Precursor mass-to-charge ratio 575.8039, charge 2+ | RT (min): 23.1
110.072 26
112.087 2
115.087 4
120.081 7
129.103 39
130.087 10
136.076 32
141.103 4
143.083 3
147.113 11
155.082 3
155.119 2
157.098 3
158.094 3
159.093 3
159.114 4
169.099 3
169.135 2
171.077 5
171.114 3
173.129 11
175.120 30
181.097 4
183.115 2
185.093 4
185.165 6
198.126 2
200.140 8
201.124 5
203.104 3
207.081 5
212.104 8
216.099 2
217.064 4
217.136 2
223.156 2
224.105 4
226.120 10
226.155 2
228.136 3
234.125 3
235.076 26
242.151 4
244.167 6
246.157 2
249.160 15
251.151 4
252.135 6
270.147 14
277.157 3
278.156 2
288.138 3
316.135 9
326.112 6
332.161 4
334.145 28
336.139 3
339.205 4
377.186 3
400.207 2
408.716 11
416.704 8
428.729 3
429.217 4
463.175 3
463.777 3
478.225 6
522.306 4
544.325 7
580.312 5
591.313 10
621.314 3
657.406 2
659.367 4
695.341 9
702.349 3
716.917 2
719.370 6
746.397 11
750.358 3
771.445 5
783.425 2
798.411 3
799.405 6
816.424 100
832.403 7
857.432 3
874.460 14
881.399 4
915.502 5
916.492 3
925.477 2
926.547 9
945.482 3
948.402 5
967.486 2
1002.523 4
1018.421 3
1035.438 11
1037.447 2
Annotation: y1 = 175.120 | y4 = 522.306 | y5 = 659.367 | y6 = 746.397 | y7 = 874.460 | b2 = 277.157 | y1-17 = 158.094 | y7-17 = 857.432 | y7-18^2 = 428.729 | y7-17^2 = 429.217 | a2 = 249.160 | imm(H) = 110.072 | imm(R-17) = 112.087 | imm(F) = 120.081 | imm(Y) = 136.076
Peptide matches: {"YIQSHLFSR": "95%"}
Modifications: none; Theoretical neutral mass: 1149.5931 Da; Precursor error: +0.1 ppm; Explained intensity: 22%; Backbone bonds with an ion: 5 of 8; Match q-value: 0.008; Observed mass: 1149.593 Da; Stretches of unproven order: Y1-I2, L6-S8
Likely interfering peptide: M(+15.99)SVPQLTSDR/2 at m/z 575.28, with b2 = 235.076 | b3 = 334.145 | y4 = 478.225 | y5 = 591.313 | y6 = 719.370 | y7 = 816.424 | y8 = 915.502 | y9 = 1002.523

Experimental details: Proteolysis: trypsin. The method of fragmentation was HCD.